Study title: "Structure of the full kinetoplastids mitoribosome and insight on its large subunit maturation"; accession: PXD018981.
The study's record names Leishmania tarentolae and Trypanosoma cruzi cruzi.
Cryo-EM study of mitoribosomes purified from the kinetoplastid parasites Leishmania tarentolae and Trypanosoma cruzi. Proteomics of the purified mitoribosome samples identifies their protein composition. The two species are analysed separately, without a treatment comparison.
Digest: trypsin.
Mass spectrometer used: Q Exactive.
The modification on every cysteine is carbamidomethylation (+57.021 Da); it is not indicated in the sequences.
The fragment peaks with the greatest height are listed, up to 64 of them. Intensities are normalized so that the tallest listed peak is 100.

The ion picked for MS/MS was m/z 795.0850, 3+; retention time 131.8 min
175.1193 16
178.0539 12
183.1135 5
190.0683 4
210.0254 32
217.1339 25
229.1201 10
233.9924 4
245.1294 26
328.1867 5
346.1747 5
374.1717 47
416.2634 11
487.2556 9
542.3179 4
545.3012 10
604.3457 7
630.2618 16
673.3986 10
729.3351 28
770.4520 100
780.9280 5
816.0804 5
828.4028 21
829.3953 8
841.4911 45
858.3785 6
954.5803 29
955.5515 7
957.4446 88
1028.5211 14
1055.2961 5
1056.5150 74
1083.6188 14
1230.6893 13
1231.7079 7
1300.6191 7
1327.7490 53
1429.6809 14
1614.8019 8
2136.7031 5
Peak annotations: 770.4520 = y6, 957.4446 = b8, 1056.5150 = b9, 1327.7490 = y11, 374.1717 = int(PFE), 841.4911 = y7, 954.5803 = y8, 729.3351 = b6, 245.1294 = int(PF), 217.1339 = int(PF-CO), 828.4028 = b7, 175.1193 = y1, 630.2618 = b5, 1429.6809 = b12, 1028.5211 = a9, 1083.6188 = y9, 1230.6893 = y10, 416.2634 = y3, 229.1201 = int(VE), 673.3986 = y5, 545.3012 = y4, 487.2556 = int(PFEL), 328.1867 = int(VVE), 542.3179 = y9^2
Ranking:
1. GRDWDVVEVPFELAPKELQR (99%)
Modified residues: none
Calculated mass: 2382.2332 Da
Mass error: -0.0 ppm
Share of listed intensity explained: 84%
Species: Leishmania tarentolae
Observed mass: 2382.233 Da
Residues whose order the peaks leave open: G1-D5, L18-Q19